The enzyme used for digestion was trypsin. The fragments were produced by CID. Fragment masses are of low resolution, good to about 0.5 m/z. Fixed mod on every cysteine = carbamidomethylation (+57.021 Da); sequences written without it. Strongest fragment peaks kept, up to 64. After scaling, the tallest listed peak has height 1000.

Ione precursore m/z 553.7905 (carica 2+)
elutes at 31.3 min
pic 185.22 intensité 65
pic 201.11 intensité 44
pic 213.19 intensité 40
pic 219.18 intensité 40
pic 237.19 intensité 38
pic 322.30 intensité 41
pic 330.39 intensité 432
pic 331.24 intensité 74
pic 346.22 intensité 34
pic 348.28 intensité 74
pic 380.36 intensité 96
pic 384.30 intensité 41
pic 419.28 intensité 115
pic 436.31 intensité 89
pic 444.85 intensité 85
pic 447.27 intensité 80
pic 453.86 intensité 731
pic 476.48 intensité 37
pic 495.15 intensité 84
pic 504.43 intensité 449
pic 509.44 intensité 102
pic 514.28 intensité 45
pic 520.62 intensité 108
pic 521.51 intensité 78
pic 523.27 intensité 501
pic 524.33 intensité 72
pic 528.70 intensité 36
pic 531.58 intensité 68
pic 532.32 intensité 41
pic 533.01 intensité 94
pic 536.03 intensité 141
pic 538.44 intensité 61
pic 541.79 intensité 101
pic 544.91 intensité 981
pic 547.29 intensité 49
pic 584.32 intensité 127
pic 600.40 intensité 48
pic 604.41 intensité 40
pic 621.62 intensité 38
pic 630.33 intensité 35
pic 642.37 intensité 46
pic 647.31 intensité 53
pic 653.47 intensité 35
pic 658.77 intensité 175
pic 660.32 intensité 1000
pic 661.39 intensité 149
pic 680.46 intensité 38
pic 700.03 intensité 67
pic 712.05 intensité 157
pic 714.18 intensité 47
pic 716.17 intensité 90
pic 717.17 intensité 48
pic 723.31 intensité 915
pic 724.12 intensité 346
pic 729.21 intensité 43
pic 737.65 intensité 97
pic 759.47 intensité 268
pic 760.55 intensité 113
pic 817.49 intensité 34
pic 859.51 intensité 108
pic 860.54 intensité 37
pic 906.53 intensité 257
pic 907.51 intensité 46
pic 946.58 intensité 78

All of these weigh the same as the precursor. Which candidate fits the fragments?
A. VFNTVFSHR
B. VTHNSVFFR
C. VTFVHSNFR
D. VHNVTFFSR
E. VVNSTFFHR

C, peptide VTFVHSNFR. b and y ions matched in the spectrum: 2 for A, 5 for B, 14 for C, 2 for D and 1 for E.

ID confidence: 99%
Interpreted peaks: 436.31 -> y(3) | 523.27 -> y(4) | 660.32 -> y(5) | 759.47 -> y(6) | 380.36 -> y(6)++ | 906.53 -> y(7) | 453.86 -> y(7)++ | 504.43 -> y(8)++ | 201.11 -> b(2) | 348.28 -> b(3) | 447.27 -> b(4) | 584.32 -> b(5) | 642.37 -> y(5)-H2O | 444.85 -> y(7)-H2O++ | 419.28 -> a(4) or y(3)-NH3 | 544.91 -> p-H2O++ | 524.33 -> y(4) isotope | 661.39 -> y(5) isotope | 760.55 -> y(6) isotope | 907.51 -> y(7) isotope